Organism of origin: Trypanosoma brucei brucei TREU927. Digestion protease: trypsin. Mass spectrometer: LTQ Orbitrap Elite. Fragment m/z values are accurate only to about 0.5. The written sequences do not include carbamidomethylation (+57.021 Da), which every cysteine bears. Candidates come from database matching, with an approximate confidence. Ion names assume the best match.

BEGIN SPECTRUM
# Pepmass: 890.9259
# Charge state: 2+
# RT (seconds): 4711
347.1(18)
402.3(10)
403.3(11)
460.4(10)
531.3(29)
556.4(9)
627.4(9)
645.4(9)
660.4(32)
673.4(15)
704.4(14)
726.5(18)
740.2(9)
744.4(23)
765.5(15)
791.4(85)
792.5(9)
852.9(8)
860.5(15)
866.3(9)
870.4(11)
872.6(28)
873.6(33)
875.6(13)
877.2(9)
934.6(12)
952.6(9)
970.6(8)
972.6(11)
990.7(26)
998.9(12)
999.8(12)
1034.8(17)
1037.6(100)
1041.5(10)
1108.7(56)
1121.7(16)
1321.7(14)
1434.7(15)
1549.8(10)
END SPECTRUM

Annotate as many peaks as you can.
347.1 y3 +DGR
460.4 y4 +I
531.3 y5 +A
660.4 y6 +E
791.4 y7 +M
1037.6 y9 +FV
1108.7 y10 +A
673.4 b6
744.4 b7 +A
990.7 b9 +FV
1121.7 b10 +M
1321.7 b12 +EA
1434.7 b13 +I
1549.8 b14 +D
726.5 b7-H2O
972.6 b9-H2O
645.4 a6
873.6 b8-H2O or y8-NH3
792.5 y7 13C

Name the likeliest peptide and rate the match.
VEEDSLAFVMEAIDGR
Confidence in the match: 0.99

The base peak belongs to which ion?
m/z 1037.6 represents y9, namely the last 9 residues (FVMEAIDGR), charge 1+.

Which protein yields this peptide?
60S acidic ribosomal protein, putative (Tb09.160.4200, Q38EY6), residues 35 to 50.

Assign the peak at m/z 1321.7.
Ion: b12. m/z: 1321.7. Corresponds to the first 12 residues (VEEDSLAFVMEA), charge 1+.